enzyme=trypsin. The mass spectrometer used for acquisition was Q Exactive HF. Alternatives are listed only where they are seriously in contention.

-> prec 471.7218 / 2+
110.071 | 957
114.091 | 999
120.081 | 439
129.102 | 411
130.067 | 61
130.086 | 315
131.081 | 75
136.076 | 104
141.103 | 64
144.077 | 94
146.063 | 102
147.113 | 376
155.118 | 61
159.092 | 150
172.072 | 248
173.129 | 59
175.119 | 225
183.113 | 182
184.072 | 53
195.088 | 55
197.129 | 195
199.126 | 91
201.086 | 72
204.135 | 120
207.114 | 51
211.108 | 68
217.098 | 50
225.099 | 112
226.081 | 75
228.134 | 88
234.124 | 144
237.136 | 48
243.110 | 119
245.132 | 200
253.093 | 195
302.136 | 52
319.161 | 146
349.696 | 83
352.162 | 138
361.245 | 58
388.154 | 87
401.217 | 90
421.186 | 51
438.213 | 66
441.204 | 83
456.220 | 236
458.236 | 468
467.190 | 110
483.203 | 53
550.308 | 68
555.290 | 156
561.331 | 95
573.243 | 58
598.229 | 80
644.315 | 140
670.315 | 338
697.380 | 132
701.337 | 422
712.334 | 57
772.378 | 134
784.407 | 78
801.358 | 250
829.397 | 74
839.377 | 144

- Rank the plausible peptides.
  (ac)-VMDVHDGK (0.90)

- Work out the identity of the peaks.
  114.091 a_1+; 110.071 immonium H; 129.102 y_1-H2O+; 147.113 y_1+; 670.315 y_6+; 130.086 y_1-NH3+; 801.358 y_7+; 456.220 y_4+; 245.132 a_2+; 253.093 HD internal; 555.290 y_5+; 319.161 y_3+; 352.162 DVH internal; 204.135 y_2+; 225.099 HD-CO internal; 467.190 DVHD internal; 388.154 b_3+; 438.213 y_4-H2O+; 483.203 MDVH internal; 302.136 y_3-NH3+; 237.136 VH internal

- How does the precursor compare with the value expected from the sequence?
  Using the theoretical m/z of 471.7211, one obtains an error of +1.5 ppm.